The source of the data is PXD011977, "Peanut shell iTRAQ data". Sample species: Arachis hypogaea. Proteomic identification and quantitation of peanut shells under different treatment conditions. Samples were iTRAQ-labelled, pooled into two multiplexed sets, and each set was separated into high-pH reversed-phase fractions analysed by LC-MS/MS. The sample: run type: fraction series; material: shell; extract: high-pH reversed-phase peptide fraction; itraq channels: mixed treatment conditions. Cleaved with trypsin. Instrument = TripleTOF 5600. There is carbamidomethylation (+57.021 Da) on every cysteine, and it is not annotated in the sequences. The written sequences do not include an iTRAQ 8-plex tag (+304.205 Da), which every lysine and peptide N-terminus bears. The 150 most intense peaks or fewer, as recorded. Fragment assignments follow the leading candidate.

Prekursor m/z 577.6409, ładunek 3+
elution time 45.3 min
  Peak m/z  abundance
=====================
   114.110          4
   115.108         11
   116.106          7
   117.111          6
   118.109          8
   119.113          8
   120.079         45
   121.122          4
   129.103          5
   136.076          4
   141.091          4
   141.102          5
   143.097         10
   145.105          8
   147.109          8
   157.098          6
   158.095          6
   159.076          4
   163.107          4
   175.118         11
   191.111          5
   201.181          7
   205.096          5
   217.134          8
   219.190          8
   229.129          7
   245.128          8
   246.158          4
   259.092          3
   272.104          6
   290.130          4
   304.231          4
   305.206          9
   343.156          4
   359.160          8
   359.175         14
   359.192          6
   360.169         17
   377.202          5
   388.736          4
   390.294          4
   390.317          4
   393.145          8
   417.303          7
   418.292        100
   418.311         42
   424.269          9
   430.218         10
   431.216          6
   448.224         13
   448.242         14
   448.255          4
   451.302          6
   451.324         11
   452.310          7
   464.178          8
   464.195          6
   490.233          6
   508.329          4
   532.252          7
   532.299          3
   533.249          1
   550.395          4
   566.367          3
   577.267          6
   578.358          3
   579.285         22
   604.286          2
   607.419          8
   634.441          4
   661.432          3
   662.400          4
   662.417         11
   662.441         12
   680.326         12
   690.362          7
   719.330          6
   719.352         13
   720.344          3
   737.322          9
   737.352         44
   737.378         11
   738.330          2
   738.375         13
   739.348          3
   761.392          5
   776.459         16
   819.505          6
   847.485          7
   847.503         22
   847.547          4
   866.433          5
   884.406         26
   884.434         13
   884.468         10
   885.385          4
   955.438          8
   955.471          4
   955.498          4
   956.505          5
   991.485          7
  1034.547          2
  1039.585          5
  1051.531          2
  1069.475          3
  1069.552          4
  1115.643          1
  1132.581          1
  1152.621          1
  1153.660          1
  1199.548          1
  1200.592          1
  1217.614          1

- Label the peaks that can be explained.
  114.110 reporter
115.108 reporter
116.106 reporter
117.111 reporter
118.109 reporter
119.113 reporter
121.122 reporter
158.095 y1-NH3
175.118 y1
229.129 y2-NH3
246.158 y2
360.169 y3-NH3
377.202 y3
390.294 a1
418.292 b1
448.242 y4
579.285 y5
662.417 b3
680.326 y6
719.330 y7-H2O
737.352 y7
776.459 b4
819.505 a5
847.503 b5
884.406 y8
955.438 y9
1034.547 b7-NH3
1069.475 y10
1152.621 b8
1199.548 y11-NH3

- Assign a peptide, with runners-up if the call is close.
  LPFNAFGTMAMAR
Posterior probability: 0.99

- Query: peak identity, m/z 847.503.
  What appears at m/z 847.503 is b5, namely the first 5 residues (LPFNA), charge 1+.